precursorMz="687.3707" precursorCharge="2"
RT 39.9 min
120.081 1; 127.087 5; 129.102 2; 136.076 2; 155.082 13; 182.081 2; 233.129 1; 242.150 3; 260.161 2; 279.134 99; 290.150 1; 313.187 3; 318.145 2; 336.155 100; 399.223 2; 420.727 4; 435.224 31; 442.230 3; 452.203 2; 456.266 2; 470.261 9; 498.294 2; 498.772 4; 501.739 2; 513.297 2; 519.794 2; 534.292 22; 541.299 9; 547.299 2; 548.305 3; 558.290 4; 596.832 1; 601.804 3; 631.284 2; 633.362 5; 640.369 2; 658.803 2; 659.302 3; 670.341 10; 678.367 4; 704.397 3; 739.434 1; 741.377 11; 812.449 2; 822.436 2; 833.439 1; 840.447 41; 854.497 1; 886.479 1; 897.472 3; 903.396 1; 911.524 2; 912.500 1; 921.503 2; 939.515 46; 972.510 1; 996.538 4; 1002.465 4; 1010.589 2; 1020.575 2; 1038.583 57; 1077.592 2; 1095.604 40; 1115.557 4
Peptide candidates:
- PSKEVEAVVVGPY (high, 99%)
Mods: none
Calculated mass: 1372.7238 Da
Error: +2.2 ppm
Backbone bonds with an ion: 10 of 12
Neutral mass: 1372.727 Da
Peak assignments:
182.08 y1 +Y
279.13 y2 +P
336.16 y3 +G
435.22 y4 +V
534.29 y5 +V
633.36 y6 +V
704.40 y7 +A
833.44 y8 +E
313.19 b3 +PSK
442.23 b4 +E
541.30 b5 +V
670.34 b6 +E
741.38 b7 +A
840.45 b8 +V
420.73 b8^2
939.52 b9 +V
470.26 b9^2
1038.58 b10 +V
519.79 b10^2
1095.60 b11 +G
548.31 b11^2
596.83 b12^2 +P
318.15 y3-H2O
822.44 b8-H2O
921.50 b9-H2O
1020.58 b10-H2O
1077.59 b11-H2O
812.45 a8
911.52 a9
1010.59 a10
678.37 prec-H2O^2
127.09 int. GP-CO
155.08 int. GP
399.22 int. VEAV
136.08 immonium Y

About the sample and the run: Experimental condition: run type: standard. The method of fragmentation was HCD. Sample: chemically synthesised peptides.